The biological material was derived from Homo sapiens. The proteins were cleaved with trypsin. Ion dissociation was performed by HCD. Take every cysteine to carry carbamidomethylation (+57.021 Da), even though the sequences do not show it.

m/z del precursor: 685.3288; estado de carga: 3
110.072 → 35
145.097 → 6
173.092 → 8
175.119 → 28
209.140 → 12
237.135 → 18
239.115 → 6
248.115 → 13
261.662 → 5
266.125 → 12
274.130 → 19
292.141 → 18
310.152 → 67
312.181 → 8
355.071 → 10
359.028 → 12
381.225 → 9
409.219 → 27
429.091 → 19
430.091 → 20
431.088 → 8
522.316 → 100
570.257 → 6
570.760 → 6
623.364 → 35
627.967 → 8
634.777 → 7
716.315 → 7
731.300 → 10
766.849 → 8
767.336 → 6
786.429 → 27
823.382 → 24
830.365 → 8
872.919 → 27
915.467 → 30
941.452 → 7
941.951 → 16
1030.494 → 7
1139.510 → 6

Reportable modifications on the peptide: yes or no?
No, none to report.

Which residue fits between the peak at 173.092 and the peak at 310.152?
That is a gap of 137.060, so it matches histidine (H) (residue mass 137.059).

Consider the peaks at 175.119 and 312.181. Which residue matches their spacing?
Delta = 137.062; match: histidine (H) (residue mass 137.059).

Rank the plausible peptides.
ATHVNTRDEDEYTPLHR
Confidence in the match: very high, 99%

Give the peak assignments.
110.072: imm. H; 145.097: a2; 173.092: b2; 175.119: y1; 209.140: internal HV-CO; 237.135: internal HV; 239.115: internal TH; 261.662: y4²⁺; 292.141: b3-H2O; 310.152: b3; 312.181: y2; 381.225: a4; 409.219: b4; 522.316: y4; 570.257: b10²⁺; 570.760: b10²⁺ M+1; 623.364: y5; 627.967: y15³⁺; 634.777: b11²⁺; 716.315: b12²⁺; 786.429: y6; 823.382: y13²⁺; 872.919: y14²⁺; 915.467: y7; 941.452: y15²⁺; 941.951: y15²⁺ M+1; 1030.494: y8; 1139.510: b10